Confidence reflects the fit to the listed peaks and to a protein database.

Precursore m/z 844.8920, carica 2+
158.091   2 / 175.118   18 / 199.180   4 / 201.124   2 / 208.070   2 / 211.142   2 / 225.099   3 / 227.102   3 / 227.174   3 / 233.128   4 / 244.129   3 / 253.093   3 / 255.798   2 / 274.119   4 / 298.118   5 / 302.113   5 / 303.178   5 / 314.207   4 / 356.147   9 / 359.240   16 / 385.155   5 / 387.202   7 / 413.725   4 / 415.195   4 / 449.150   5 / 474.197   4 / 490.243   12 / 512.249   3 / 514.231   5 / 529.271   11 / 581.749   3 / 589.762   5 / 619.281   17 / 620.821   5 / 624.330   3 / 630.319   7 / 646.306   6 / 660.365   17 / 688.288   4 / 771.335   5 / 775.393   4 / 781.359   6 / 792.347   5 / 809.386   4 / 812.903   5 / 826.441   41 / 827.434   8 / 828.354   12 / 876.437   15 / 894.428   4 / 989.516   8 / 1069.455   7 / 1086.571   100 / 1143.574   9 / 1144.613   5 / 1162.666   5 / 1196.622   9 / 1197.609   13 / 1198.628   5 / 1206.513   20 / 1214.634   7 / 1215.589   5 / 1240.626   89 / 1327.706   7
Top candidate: DWM(+15.99)PGPYPVTPEQR (almost certain, 99%)
PTMs: oxidation on M3; Chemical formula: C76H109N19O23S; Monoisotopic mass: 1687.7664 Da; Mass error: +1.8 ppm; Bond coverage: 10 of 13; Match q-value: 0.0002; From protein: NADH dehydrogenase [ubiquinone] 1 beta subcomplex subunit 8, mitochondrial (g.9887, A0A1B6FY37); Position in protein: 31-44; Order taken from the database: D1-W2, P8-V9, P11-E12
Annotated peaks: 175.118 (y1+), 303.178 (y2+), 529.271 (y4+), 630.319 (y5+), 826.441 (y7+), 413.725 (y7++), 989.516 (y8+), 1086.571 (y9+), 1143.574 (y10+), 1240.626 (y11+), 620.821 (y11++), 302.113 (b2+), 449.150 (b3+), 158.091 (y1-NH3+), 415.195 (y3-NH3+), 512.249 (y4-NH3+), 274.119 (a2+), 201.124 (internal-VT), 227.102 (internal-PE)

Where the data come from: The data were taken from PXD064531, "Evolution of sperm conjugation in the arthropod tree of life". Recorded for this sample: organism: Cuerna striata; material: spermatostyles (pooled from several males); extract: SDS-PAGE gel slice, in-gel tryptic digest; fraction: gel slice 3. Enzyme: trypsin. Acquired on Orbitrap Fusion Lumos.